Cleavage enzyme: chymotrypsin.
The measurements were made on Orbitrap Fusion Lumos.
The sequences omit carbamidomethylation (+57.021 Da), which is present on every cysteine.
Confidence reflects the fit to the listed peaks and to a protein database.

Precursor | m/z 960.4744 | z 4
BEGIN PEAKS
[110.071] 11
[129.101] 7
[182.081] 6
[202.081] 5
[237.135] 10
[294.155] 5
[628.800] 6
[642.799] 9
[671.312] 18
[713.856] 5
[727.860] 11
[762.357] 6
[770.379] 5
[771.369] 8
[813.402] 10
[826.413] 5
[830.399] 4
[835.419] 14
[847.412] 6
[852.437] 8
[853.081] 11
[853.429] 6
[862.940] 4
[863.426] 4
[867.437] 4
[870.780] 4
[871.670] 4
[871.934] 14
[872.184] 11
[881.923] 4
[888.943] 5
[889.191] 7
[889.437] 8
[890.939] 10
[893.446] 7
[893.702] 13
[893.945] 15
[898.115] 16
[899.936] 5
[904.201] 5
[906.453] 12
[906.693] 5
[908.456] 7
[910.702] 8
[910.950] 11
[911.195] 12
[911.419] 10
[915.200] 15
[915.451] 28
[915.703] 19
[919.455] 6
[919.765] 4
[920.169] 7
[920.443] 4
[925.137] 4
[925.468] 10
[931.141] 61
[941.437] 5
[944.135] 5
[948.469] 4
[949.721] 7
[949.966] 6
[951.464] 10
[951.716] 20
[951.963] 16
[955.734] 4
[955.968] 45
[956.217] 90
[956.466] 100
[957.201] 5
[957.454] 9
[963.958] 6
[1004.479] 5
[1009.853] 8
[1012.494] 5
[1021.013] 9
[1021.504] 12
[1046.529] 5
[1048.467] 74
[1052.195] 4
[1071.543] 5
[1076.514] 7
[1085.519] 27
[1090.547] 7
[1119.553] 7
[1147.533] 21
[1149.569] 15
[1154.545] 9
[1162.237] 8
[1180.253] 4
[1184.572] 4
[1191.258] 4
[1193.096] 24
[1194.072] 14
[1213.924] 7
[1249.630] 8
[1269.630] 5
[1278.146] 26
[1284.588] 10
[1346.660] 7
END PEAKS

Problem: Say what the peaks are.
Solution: 110.071 imm. H, 182.081 y(1), 202.081 b(2), 237.135 int VH, 294.155 int VHG, 642.799 b(10)^2, 671.312 b(11)^2, 727.860 b(12)^2, 762.357 b(13)-18^2, 771.369 b(13)^2, 813.402 y(16)^2, 826.413 b(14)-18^2, 830.399 b(7), 835.419 b(14)^2, 852.437 y(25)^3, 853.081 b(23)^3, 862.940 y(17)^2, 890.939 b(15)-18^2, 898.115 y(26)^3, 899.936 b(15)^2, 906.453 y(18)^2, 931.141 y(27)^3, 941.437 y(9), 948.469 y(19)-17^2, 955.968 prec-18^4, 956.217 prec-17^4, 956.466 prec-17^4 13C, 963.958 b(16)^2, 1012.494 y(20)-17^2, 1021.013 y(20)^2, 1048.467 b(8), 1052.195 b(28)^3, 1076.514 y(21)-18^2, 1085.519 y(21)^2, 1147.533 b(9), 1149.569 y(22)^2, 1154.545 y(11), 1184.572 y(23)-17^2, 1193.096 y(23)^2, 1249.630 y(24)^2, 1269.630 y(25)-17^2, 1278.146 y(25)^2, 1284.588 b(10), 1346.660 y(26)^2

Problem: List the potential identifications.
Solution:
  SNTEERLW[Dioxidation]VHGLSKEQTSVSGAQKGRKQGGSQSSY (90%)